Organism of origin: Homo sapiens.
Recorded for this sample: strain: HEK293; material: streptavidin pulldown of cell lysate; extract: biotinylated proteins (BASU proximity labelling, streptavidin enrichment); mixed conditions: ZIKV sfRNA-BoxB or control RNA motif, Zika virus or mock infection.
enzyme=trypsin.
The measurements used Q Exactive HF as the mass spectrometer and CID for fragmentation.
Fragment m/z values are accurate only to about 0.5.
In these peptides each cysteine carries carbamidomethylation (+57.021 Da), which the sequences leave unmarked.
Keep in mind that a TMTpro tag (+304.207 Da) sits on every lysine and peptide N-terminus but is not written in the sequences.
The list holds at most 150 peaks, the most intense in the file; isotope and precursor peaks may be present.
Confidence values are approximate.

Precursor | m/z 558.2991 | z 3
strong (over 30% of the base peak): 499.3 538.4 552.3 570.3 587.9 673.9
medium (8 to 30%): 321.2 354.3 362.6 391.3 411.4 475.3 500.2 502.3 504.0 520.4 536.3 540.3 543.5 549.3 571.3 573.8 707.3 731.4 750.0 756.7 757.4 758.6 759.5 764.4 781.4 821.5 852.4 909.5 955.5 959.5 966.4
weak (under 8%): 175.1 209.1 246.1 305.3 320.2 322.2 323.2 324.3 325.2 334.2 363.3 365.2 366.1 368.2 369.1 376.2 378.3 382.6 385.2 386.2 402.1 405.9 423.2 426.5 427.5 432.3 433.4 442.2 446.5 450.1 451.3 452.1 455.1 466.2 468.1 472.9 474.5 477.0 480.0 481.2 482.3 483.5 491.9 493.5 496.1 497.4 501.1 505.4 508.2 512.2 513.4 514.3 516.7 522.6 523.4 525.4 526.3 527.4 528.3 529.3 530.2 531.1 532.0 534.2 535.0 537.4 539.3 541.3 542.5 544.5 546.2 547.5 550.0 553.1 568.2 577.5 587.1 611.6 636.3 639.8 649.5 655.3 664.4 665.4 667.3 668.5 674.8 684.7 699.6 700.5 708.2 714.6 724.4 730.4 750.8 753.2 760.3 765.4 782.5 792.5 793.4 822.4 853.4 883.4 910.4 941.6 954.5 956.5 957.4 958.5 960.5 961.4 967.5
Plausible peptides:
1. AGSFGGAGGHAPGVAR	0.99
Modifications: only the fixed ones
Calculated monoisotopic mass: 1671.8766 Da
Bonds covered: 11 of 15
Organism: Homo sapiens
Cleavage: one end was not made by the enzyme
Residues whose order the peaks leave open: A1-S3, P12-V14
Marked peaks: {"175.1": "y1", "246.1": "y2", "354.3": "y7++", "411.4": "y9++", "475.3": "y11++", "499.3": "y5", "500.2": "y5 isotope", "502.3": "b3-H2O", "504.0": "y12++", "520.4": "b3", "543.5": "b10-H2O++", "570.3": "y6", "571.3": "y6 isotope", "587.9": "b11++", "667.3": "b4", "707.3": "y7", "708.2": "y7 isotope", "724.4": "b5", "750.0": "b15++", "764.4": "y8", "765.4": "y8 isotope", "781.4": "b6", "782.5": "b6 isotope", "821.5": "y9", "822.4": "y9 isotope", "852.4": "b7", "853.4": "b7 isotope", "909.5": "b8", "910.4": "b8 isotope", "966.4": "b9", "967.5": "b9 isotope"}